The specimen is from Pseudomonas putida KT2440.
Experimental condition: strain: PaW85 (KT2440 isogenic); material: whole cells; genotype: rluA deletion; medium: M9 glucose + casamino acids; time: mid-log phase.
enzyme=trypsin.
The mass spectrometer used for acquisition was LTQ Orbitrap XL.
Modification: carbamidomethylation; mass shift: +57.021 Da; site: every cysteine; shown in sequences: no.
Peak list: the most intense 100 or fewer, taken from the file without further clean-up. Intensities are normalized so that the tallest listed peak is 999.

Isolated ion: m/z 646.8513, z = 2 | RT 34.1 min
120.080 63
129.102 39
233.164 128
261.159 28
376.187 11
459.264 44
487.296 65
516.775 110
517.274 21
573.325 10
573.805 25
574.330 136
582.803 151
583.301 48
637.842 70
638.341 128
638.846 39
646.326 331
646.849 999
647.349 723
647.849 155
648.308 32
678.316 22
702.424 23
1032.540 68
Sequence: FLDTNKSPSRK
Certainty: 0.99
Competing matches: none
Modified residues: none; Theoretical neutral mass: 1291.6884 Da; Bond coverage: 6 of 10; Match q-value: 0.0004; Protein: Isocitrate dehydrogenase [NADP] (idh, Q88FS1); Residues: 641-651; Residues whose order the peaks leave open: F1-L2, T4-N5, P8-R10
Ions assigned: imm. F = 120.080 | y1-H2O = 129.102 | a2 = 233.164 | b2 = 261.159 | b3 = 376.187 | y8^2 = 459.264 | y4 = 487.296 | y9^2 = 516.775 | y9^2 13C = 517.274 | b10^2 = 573.805 | y5 = 574.330 | precursor-H2O^2 = 637.842 | precursor-NH3^2 = 638.341 | precursor-NH3^2 13C = 638.846 | precursor^2 = 646.849 | precursor^2 13C = 647.349 | precursor^2 13C2 = 647.849 | y6 = 702.424 | y9 = 1032.540